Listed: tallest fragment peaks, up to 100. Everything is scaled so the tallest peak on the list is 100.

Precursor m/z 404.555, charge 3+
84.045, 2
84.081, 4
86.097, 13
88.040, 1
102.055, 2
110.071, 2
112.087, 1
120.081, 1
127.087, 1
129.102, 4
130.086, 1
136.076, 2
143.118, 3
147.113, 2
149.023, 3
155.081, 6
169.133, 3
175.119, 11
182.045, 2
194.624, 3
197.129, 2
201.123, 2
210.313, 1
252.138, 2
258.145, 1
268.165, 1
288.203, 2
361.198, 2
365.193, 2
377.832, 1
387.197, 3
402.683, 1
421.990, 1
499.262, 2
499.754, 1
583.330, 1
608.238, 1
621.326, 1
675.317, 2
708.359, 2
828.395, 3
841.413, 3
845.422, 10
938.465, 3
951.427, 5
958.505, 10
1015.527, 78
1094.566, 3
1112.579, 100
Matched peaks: 175.119 y1; 387.197 y3; 845.422 y7; 958.505 y8; 1015.527 y9; 1112.579 y10; 197.129 b2; 828.395 y7-NH3; 499.262 y9-H2O++; 499.754 y9-NH3++; 1094.566 y10-H2O; 169.133 a2; 127.087 int PG-CO; 155.081 int PG; 201.123 int IS; 258.145 int GIS; 268.165 int PGI; 84.045 Imm-Q-NH3; 86.097 Imm-L/I; 88.040 Imm-D; 112.087 Imm-R-NH3
Top hit: VPGISSQRPDR
Conf.: near certain, 99%
Not ruled out: none
Modifications: none; Elemental formula: C50H86N18O17; Explained intensity: 81%; Observed mass: 1210.643 Da

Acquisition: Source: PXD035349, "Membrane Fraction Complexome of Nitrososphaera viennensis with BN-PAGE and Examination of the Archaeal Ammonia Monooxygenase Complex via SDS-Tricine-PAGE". The analysed material came from Nitrososphaera viennensis EN76. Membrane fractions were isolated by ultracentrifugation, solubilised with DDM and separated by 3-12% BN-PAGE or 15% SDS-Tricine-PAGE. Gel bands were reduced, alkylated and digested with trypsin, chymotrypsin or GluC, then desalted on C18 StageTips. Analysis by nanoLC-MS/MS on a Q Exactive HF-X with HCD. Sample details: strain: EN76; material: membrane fraction; medium: freshwater medium with ammonium chloride and pyruvate; setting: continuous bioreactor culture; extract: n-dodecyl-beta-D-maltoside solubilised membrane proteins, gel bands. The sample was digested using trypsin. Fragments with a clear isotope pattern were recalculated as singly charged ions.